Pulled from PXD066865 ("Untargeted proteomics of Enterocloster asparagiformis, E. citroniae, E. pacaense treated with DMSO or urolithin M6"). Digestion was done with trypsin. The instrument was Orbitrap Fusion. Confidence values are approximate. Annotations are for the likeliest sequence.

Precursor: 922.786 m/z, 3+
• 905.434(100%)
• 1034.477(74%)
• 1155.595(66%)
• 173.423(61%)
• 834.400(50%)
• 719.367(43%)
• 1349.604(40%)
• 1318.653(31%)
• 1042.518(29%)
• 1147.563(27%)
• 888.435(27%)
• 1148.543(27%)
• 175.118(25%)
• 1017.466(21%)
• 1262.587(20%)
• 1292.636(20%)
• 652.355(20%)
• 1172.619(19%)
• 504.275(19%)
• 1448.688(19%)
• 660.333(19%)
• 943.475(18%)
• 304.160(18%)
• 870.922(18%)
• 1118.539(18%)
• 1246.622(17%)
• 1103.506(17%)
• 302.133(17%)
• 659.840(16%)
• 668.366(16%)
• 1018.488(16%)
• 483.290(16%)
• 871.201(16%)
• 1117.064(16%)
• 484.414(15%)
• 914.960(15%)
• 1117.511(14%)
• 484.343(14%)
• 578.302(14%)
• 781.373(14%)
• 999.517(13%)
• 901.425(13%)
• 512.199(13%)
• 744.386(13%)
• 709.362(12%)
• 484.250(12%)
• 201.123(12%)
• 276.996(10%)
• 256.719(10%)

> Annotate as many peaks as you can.
y1 at 175.118; internal-TV at 201.123; internal-VSD at 302.133; y2 at 304.160; b5 at 483.290; y4 at 504.275; b7 at 668.366; y6 at 719.367; y7 at 834.400; y8 at 905.434; y9-NH3 at 1017.466; y9 at 1034.477; b11 at 1042.518; y10 at 1147.563; b12 at 1155.595; y11 at 1262.587; b13 at 1318.653; y12 at 1349.604; y13 at 1448.688

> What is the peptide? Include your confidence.
VVGVQQGTTGDLYVSDLEADNTTVER (confidence 99%)